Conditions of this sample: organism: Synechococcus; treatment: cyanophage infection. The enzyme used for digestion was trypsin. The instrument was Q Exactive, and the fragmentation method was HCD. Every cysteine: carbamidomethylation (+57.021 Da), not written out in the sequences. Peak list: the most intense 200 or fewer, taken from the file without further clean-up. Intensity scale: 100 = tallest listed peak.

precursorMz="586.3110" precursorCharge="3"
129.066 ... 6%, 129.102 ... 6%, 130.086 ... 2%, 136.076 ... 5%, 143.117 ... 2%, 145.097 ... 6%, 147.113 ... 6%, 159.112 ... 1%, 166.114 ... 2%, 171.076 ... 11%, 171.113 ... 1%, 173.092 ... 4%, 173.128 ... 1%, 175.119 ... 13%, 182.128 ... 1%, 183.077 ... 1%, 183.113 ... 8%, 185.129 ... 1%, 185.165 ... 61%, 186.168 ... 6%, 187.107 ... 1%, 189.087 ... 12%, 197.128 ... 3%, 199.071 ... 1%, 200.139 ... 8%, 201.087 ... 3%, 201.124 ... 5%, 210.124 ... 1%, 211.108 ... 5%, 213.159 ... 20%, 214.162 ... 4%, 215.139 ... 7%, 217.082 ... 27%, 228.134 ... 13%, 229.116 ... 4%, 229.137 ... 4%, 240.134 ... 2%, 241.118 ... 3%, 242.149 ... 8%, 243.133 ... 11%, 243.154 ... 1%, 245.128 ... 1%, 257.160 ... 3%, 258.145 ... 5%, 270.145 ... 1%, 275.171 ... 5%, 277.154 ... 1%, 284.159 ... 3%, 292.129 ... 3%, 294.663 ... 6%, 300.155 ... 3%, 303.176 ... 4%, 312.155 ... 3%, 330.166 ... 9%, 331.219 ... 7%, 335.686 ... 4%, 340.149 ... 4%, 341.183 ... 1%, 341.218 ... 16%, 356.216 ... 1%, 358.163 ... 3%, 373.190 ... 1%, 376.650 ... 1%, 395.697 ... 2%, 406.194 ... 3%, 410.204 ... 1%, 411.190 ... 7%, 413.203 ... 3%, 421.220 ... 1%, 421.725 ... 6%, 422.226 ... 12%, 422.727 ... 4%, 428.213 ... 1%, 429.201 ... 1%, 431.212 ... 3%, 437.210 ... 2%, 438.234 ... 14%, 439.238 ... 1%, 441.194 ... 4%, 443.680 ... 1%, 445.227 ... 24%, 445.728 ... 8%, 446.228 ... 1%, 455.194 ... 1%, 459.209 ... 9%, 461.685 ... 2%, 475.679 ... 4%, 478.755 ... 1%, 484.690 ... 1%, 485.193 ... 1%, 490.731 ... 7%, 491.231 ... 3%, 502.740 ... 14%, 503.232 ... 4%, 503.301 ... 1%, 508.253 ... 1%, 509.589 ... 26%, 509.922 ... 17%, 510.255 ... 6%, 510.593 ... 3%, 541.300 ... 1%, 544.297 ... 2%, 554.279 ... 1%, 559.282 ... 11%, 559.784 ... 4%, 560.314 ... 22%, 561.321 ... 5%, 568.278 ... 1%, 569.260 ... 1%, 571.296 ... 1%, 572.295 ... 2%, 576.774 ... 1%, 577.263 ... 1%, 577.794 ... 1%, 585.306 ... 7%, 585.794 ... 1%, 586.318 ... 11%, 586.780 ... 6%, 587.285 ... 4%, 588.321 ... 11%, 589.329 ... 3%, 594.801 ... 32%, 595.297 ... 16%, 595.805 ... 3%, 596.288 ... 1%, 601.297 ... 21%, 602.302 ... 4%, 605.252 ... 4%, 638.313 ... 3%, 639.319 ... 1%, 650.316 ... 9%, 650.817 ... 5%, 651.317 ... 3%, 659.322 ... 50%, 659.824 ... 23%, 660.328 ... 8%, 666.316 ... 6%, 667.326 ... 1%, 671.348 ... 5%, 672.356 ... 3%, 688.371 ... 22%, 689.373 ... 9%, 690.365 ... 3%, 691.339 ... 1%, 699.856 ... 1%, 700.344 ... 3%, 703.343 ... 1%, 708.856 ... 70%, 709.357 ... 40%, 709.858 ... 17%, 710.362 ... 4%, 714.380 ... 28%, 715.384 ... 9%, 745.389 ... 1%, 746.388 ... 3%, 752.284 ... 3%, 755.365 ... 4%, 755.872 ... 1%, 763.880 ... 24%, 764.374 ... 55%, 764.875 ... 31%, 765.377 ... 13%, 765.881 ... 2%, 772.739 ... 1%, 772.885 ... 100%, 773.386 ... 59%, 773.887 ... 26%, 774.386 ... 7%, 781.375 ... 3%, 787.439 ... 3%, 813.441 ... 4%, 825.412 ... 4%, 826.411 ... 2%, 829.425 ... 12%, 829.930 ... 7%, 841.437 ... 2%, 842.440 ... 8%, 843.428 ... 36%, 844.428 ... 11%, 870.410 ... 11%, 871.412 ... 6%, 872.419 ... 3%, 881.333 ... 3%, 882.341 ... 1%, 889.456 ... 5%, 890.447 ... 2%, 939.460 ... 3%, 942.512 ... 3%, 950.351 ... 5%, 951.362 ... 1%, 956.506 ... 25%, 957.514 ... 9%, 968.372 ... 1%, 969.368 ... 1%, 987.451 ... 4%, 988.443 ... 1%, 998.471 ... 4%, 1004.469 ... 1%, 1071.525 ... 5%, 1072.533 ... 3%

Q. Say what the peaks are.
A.
159.112	int. VS-CO
166.114	y2++
173.092	int. EA-CO
175.119	y1
183.077	int. EA-H2O
185.129	int. AI
185.165	a2
186.168	a2 iso1
187.107	int. VS
200.139	int. QV-CO
201.087	int. EA
201.124	int. VE-CO
211.108	int. VE-H2O
213.159	b2
214.162	b2 iso1
228.134	int. QV
229.116	int. VE
229.137	int. QV iso1
242.149	int. IQ
243.154	int. IQ iso1
294.663	y4++
300.155	int. VEA
331.219	y2
341.218	b3
395.697	y6++
428.213	int. QVEA
429.201	int. EAID
445.227	y7++
445.728	y7++ iso1
446.228	y7++ iso2
502.740	y8++
559.282	y9++
559.784	y9++ iso1
571.296	y4-NH3
588.321	y4
589.329	y4 iso1
594.801	y10++
595.297	y10++ iso1
650.316	y11-H2O++
650.817	y11-H2O++ iso1
651.317	y11-H2O++ iso2
659.322	y11++
659.824	y11++ iso1
660.328	y11++ iso2
699.856	y12-H2O++
700.344	y12-NH3++
703.343	y5
708.856	y12++
709.357	y12++ iso1
709.858	y12++ iso2
710.362	y12++ iso3
763.880	y13-H2O++
764.374	y13-NH3++
764.875	y13-NH3++ iso1
765.377	y13-NH3++ iso2
765.881	y13-NH3++ iso3
772.885	y13++
773.386	y13++ iso1
773.887	y13++ iso2
774.386	y13++ iso3
829.425	y14++
829.930	y14++ iso1
987.451	y8-NH3
1004.469	y8

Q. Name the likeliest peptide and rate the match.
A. VIQVEAIDVSDQERR
Posterior probability: 0.99

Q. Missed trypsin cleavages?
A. The chain stayed uncut after R14, which makes 1.

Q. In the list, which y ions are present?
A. y1, y2, y4, y5, y6, y7, y8, y9, y10, y11, y12, y13 and y14.